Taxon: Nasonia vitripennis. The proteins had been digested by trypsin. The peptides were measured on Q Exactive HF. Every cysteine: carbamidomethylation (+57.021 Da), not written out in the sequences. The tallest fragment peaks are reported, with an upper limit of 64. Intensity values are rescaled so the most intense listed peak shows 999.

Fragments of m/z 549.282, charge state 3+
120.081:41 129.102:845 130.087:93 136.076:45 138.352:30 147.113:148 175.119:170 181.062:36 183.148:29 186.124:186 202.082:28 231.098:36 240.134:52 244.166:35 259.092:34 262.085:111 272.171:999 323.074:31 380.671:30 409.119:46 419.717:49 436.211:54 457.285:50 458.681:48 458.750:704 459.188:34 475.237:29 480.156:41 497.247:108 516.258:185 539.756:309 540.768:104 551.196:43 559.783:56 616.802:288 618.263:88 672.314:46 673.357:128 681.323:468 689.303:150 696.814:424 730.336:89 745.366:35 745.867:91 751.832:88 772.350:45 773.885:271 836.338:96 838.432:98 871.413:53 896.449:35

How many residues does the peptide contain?
The peptide is 15 residues long.

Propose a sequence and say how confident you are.
VGKENSDSRPSINSR (high)

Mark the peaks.
| m/z | ion |
|---|---|
| 129.102 | a2 |
| 175.119 | y1 |
| 186.124 | int GK |
| 202.082 | int NS |
| 458.750 | y8^2 |
| 497.247 | y13^3 |
| 516.258 | y9^2 |
| 559.783 | y10^2 |
| 616.802 | y11^2 |
| 672.314 | y12-H2O^2 |
| 673.357 | y6 |
| 681.323 | y12^2 |
| 730.336 | b7 |
| 745.366 | y13^2 |
| 773.885 | y14^2 |
Likely also present: NM[+15.9949]M[+15.9949]AACDPR/2 at m/z 549.21, with b2 262.085, y2 272.171, b3 409.119, b4 480.156, b5 551.196, y5 618.263, y6 689.303, y7 836.338